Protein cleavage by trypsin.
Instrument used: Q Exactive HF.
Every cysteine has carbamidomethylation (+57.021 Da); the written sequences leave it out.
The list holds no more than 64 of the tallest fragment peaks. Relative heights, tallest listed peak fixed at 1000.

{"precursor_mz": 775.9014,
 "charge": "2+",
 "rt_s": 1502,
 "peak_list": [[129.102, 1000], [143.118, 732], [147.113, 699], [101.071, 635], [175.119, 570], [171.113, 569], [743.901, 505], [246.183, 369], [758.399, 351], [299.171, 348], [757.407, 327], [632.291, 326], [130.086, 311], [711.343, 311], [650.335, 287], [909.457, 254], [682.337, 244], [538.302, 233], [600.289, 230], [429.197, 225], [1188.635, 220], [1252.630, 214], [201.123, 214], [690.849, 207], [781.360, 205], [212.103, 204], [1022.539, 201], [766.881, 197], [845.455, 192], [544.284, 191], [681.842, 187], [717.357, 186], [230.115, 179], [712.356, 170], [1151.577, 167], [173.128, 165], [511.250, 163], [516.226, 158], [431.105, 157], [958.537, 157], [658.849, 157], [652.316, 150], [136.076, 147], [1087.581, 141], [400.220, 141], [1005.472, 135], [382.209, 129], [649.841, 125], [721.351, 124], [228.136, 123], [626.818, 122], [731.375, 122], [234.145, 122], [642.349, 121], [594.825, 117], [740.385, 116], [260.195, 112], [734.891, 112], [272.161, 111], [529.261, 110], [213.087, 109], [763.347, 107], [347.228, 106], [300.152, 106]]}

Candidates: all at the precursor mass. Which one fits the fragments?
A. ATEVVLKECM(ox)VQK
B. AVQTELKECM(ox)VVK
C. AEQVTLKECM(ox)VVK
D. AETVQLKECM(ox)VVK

It is B, AVQTELKECM(ox)VVK.

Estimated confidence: 0.99
Explained peaks: 101.07 imm. Q, 129.10 y1-18, 130.09 y1-17, 143.12 a2, 147.11 y1, 171.11 b2, 212.10 internal QT-18, 228.14 internal VQ, 230.12 internal QT, 246.18 y2, 299.17 b3, 382.21 b4-18, 400.22 b4, 511.25 b5-18, 529.26 b5, 626.82 y10^2+, 642.35 b6, 652.32 y5, 658.85 y11-64^2+, 681.84 y11-18^2+, 682.34 y11-17^2+, 690.85 y11^2+, 717.36 y6-64, 731.38 y12-18^2+, 740.39 y12^2+, 743.90 precursor-64^2+, 763.35 y6-18, 781.36 y6, 845.46 y7-64, 909.46 y7, 958.54 y8-64, 1022.54 y8, 1087.58 y9-64, 1151.58 y9, 1188.64 y10-64, 1252.63 y10